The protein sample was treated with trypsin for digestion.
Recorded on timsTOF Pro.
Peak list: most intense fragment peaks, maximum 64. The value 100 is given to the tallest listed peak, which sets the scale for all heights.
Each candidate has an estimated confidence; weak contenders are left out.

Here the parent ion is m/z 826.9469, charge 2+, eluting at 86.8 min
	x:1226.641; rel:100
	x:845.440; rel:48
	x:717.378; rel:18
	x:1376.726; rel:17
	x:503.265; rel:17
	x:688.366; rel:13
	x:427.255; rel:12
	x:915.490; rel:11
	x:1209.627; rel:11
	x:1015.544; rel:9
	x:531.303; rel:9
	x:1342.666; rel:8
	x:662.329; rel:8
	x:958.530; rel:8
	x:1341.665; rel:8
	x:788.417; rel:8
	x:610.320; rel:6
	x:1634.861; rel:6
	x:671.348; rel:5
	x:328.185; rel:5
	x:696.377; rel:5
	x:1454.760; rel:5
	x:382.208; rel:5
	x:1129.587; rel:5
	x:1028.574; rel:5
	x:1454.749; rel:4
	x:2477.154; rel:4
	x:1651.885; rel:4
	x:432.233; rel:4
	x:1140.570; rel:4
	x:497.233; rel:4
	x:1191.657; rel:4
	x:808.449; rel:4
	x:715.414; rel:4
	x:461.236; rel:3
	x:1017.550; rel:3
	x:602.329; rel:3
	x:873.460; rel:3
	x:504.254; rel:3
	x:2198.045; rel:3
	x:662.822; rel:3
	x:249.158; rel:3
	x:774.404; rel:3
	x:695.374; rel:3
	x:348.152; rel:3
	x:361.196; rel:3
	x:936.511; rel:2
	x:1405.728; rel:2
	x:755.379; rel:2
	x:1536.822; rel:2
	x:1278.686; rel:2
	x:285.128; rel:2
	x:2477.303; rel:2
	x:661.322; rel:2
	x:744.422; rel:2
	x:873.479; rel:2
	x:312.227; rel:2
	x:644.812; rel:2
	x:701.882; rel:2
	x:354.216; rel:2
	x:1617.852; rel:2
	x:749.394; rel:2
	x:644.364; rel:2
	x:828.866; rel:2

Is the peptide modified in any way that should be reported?
None to report.

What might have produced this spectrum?
VVLDPNGIGAWVAWR
Assignment confidence: 0.99
Competing matches: none found

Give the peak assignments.
361.196 → y2
432.233 → y3
531.303 → y4
717.378 → y5
788.417 → y6
845.440 → y7
958.530 → y8
1015.544 → y9
1129.587 → y10
1226.641 → y11
1341.665 → y12
1454.749 → y13
312.227 → b3
427.255 → b4
695.374 → b7
808.449 → b8
936.511 → b10
1209.627 → y11-NH3
662.329 → y12-H2O²⁺
662.822 → y12-NH3²⁺
328.185 → int(VLD)
382.208 → int(PNGI)
1342.666 → y12 M+1
Another precursor seems to contribute: YIPSYLAELVPMQK (2+, m/z 826.44): b4 461.236, y4 503.265, y5 602.329, y6 715.414, y8 915.490, y9 1028.574